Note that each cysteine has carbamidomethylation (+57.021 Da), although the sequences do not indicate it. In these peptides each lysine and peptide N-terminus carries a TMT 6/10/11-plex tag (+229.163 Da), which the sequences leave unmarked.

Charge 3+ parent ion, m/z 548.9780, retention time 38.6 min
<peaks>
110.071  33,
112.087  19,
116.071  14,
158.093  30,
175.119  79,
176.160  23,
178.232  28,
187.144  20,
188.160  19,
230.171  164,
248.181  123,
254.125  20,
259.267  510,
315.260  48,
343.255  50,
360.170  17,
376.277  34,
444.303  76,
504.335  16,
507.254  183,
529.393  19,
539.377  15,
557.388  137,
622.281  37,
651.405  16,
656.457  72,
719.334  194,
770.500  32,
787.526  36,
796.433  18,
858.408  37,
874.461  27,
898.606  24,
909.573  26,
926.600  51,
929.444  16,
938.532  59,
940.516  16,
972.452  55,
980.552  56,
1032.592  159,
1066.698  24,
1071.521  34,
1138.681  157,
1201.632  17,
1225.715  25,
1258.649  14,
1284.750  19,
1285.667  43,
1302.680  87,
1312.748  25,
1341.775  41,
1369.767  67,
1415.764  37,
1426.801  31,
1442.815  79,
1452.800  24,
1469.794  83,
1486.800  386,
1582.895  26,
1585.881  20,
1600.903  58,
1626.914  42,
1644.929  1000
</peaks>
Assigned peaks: 112.087 -> immonium R-NH3, 158.093 -> y1-NH3, 175.119 -> y1, 230.171 -> cleaved tag, 315.260 -> a1, 343.255 -> b1, 360.170 -> y7++, 444.303 -> b2, 507.254 -> y5, 529.393 -> a3, 539.377 -> b3-H2O, 557.388 -> b3, 622.281 -> y6, 656.457 -> b4, 719.334 -> y7, 770.500 -> b5, 858.408 -> y8-NH3, 898.606 -> a6, 909.573 -> b6-NH3, 926.600 -> b6, 972.452 -> y9-NH3, 1071.521 -> y10-NH3, 1138.681 -> b8, 1201.632 -> y11, 1225.715 -> b9, 1284.750 -> a10, 1302.680 -> y12, 1312.748 -> b10, 1341.775 -> a11, 1369.767 -> b11, 1452.800 -> b12-H2O, 1644.929 -> precursor
Proposed peptides:
1. ITLVNRPDSSGTR (confidence 0.99)
Formula: C66[13C]4H122N21[15N]O23 | Error: -2.2 ppm | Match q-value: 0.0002 | Protein: Phosphate-binding protein PstS (pstS, P46338) | Position in protein: 162-174 | Taxon: Bacillus subtilis | Neutral mass: 1643.912 Da

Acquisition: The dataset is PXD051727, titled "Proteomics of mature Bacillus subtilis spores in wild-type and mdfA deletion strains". Origin (species): Bacillus subtilis PY79. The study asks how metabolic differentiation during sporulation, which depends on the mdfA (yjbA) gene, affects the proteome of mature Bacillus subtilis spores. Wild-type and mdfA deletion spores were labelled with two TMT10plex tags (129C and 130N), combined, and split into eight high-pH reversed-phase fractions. Proteins were cut into peptides with trypsin. Instrument used: Orbitrap Fusion.